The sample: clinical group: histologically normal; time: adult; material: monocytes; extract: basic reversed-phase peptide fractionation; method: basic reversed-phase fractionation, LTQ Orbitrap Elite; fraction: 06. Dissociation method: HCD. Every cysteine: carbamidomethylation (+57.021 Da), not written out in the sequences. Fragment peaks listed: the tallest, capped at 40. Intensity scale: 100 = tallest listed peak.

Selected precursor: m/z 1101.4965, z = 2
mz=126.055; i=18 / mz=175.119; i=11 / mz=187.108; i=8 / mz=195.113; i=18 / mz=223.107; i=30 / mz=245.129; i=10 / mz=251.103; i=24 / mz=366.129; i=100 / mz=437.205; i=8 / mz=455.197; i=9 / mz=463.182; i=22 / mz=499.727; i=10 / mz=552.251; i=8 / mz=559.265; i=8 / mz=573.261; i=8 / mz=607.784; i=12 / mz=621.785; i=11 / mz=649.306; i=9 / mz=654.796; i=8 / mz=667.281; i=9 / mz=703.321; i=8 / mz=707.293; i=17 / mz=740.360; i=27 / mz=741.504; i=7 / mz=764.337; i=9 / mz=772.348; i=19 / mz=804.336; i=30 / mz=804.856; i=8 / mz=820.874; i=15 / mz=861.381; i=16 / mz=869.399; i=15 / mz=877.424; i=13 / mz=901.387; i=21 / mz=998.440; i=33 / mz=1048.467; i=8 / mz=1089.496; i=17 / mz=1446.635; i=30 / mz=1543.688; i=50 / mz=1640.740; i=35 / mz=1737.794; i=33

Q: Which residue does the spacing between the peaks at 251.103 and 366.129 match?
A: gap=115.026; residue=aspartate (D); residue mass=115.027

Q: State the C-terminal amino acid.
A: Residue: leucine or isoleucine (L/I).

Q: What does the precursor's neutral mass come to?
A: 2200.978 Da [(m/z − 1.00728) × 2].

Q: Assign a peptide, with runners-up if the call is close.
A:
- SYDVPPPPMEPDHPFYSNI, probability 0.99

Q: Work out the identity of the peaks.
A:
- y6, 740.360
- y7, 877.424
- y9, 1089.496
- y12, 1446.635
- y13, 1543.688
- y13^2+, 772.348
- y14, 1640.740
- y14^2+, 820.874
- y15, 1737.794
- y15^2+, 869.399
- b2, 251.103
- b3, 366.129
- a2, 223.107
- internal PP, 195.113
- internal PF, 245.129
- internal PPME, 455.197
- internal PPPME, 552.251

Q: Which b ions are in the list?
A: b2 and b3.

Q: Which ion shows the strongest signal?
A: At m/z 366.129 the ion is b3, which denotes the first 3 residues (SYD), charge 1+.

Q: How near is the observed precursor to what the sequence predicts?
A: With a calculated m/z of 1101.4961, the error comes to +0.4 ppm.